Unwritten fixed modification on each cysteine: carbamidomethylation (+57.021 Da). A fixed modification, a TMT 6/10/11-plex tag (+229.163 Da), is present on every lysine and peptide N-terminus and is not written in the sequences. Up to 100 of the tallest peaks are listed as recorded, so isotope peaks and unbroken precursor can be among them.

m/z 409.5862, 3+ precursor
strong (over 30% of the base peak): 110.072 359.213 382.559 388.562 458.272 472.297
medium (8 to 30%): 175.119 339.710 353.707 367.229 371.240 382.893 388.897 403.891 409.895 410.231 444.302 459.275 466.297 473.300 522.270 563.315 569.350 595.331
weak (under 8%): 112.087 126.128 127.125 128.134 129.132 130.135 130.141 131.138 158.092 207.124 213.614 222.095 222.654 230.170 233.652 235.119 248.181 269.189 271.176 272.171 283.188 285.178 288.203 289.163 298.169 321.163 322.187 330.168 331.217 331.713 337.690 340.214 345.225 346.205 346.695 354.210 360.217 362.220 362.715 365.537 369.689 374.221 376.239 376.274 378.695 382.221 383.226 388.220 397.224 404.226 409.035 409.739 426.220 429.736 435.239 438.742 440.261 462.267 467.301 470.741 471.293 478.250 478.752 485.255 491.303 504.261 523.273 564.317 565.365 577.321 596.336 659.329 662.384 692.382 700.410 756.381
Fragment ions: 175.119 = y1+ +R; 462.267 = y4+ +SVT; 563.315 = y5+ +T; 662.384 = y6+ +V; 367.229 = b1+ +H; 466.297 = b2+ +V; 233.652 = b2++; 565.365 = b3+ +V; 283.188 = b3++; 158.092 = y1-NH3+; 110.072 = immonium H; 112.087 = immonium R-NH3; 230.170 = tag ion; 126.128 = reporter ion; 127.125 = reporter ion; 128.134 = reporter ion; 129.132 = reporter ion; 130.135 = reporter ion; 130.141 = reporter ion; 131.138 = reporter ion; 467.301 = b2+ isotope; 564.317 = y5+ isotope
ID: HVVVTSVTR
Est. probability: 0.99
Modified residues: only the fixed ones
Monoisotopic mass: 1225.7346 Da
Precursor error: +1.8 ppm
Share of listed intensity explained: 19%
Cleavages seen: 6 of 8
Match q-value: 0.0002
Organism: Oceanidesulfovibrio marinus
Precursor neutral mass: 1225.737 Da
Order not shown by the fragments: S6-T8
Probably mixed in: EIPHSM[+15.9949]LR (3+, m/z 409.90): 288.203 = y2+; 435.239 = y3+; 472.297 = b2+; 522.270 = y4+; 569.350 = b3+; 659.329 = y5+; 756.381 = y6+

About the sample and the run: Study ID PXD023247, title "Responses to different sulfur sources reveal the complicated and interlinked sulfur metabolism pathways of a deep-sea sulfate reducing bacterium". Source species: Oceanidesulfovibrio marinus. Enzyme: trypsin. Spectra from Q Exactive Plus, fragmentation method HCD.